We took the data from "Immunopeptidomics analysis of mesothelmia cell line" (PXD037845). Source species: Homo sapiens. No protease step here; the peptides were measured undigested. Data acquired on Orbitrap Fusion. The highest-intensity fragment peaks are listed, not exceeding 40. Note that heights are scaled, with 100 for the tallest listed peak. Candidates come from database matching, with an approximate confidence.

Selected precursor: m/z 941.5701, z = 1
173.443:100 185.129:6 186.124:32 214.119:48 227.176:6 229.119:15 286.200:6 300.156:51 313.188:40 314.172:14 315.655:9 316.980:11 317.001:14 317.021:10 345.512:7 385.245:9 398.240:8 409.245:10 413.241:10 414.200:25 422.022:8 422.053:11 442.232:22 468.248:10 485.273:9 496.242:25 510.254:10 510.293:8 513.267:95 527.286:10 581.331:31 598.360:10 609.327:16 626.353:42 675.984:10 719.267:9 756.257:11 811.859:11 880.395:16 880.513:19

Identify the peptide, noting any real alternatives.
NVVEALIAL
Confidence: probable
Close rivals: VENVALLLA (outside chance)
Different peptides fit this precursor.

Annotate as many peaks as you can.
185.13: y(2)-H2O, 186.12: a(2), 214.12: b(2), 300.16: int VEA, 313.19: b(3), 314.17: int EAL, 413.24: int VEAL, 442.23: b(4), 485.27: a(5), 496.24: b(5)-NH3, 513.27: b(5), 598.36: a(6), 609.33: b(6)-NH3, 626.35: b(6)